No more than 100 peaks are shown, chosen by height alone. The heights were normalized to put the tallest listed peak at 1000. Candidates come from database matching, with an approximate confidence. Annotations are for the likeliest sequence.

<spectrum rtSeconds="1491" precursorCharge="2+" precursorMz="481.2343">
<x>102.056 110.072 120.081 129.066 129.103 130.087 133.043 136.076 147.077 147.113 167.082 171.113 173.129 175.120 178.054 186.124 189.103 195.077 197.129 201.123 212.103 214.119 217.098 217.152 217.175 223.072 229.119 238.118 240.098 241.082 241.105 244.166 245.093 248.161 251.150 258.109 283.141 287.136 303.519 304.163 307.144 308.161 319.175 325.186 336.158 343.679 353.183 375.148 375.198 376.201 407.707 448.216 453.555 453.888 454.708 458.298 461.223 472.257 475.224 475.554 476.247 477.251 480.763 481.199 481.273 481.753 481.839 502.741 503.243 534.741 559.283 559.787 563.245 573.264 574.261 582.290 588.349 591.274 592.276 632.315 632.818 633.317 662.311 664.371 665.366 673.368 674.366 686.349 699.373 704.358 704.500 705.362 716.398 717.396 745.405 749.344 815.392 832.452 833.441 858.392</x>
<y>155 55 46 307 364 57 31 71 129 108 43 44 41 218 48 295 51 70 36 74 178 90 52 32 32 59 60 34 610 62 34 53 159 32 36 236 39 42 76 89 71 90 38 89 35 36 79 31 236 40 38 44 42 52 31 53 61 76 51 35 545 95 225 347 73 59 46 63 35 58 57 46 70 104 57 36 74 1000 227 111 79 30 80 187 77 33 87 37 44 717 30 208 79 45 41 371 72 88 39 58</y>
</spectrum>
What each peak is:
| m/z | ion |
|---|---|
| 175.120 | y1 +R |
| 304.163 | y2 +E |
| 375.198 | y3 +A |
| 476.247 | y4 +T |
| 591.274 | y5 +D |
| 704.358 | y6 +I |
| 258.109 | b2 +EQ |
| 287.136 | y2-NH3 |
| 573.264 | y5-H2O |
| 686.349 | y6-H2O |
| 343.679 | y6-H2O²⁺ |
| 815.392 | y7-NH3 |
| 407.707 | y7-H2O²⁺ |
| 240.098 | b2-H2O |
| 241.082 | b2-NH3 |
| 353.183 | b3-H2O |
| 102.056 | a1 |
| 201.123 | ID-CO internal |
| 229.119 | ID internal |
| 376.201 | y3 iso1 |
| 477.251 | y4 iso1 |
| 592.276 | y5 iso1 |
| 705.362 | y6 iso1 |
Proposed peptide: EQIDTAER 0.99
Molecular formula: C38H64N12O17
Calculated mass: 960.4512 Da
Error: +2.9 ppm
Backbone bonds with an ion: 6 of 7
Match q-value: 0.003
From protein: ATP synthase subunit b (atpF, A0ABT6TVM2)
Location: 43-50
Neutral mass: 960.454 Da

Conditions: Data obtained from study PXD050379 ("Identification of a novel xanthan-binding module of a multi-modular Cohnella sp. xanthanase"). The sample derives from Cohnella sp. Sample conditions: strain: 56 VKM B-36720; genome: JAZDQE000000000; material: culture supernatant (secretome); extract: in-gel tryptic digest. Proteins were cut into peptides with trypsin. The instrument in this experiment was Q Exactive HF; ions were fragmented by HCD.